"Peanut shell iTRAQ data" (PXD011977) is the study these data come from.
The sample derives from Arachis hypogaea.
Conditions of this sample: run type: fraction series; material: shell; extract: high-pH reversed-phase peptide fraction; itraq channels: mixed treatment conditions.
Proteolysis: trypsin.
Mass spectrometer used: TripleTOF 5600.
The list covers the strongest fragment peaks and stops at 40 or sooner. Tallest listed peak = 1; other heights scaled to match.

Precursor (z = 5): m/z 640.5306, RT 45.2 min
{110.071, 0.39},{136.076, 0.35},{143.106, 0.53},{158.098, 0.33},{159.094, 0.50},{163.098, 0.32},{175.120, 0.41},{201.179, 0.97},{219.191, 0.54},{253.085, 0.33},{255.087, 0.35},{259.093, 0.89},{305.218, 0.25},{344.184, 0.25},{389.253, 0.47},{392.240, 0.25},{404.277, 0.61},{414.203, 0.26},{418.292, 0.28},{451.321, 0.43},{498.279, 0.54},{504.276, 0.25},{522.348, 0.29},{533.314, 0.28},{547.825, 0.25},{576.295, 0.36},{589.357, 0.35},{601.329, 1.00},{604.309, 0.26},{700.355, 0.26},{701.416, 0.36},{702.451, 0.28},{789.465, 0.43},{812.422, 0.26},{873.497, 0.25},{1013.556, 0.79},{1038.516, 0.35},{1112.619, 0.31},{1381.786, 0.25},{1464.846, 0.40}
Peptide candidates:
- (+304.21)-VGQISHSVVLGTFNVGDQGEGIVPDLTR, 0.90
Formula: C133[13C]7H228N39[15N]O45
Monoisotopic mass: 3197.6987 Da
Precursor error: -25.6 ppm
Share of listed intensity explained: 46%
Bonds covered: 11 of 27
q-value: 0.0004
Peak identities:
110.071	Imm-H
158.098	y1-NH3
175.120	y1
389.253	y3
404.277	b1
498.279	b7-H2O^2+
504.276	y4
547.825	b8-H2O^2+
589.357	b3
601.329	y5
702.451	b4
789.465	b5
1013.556	b7
1038.516	y10-H2O
1112.619	b8
1381.786	b11
1464.846	b12-H2O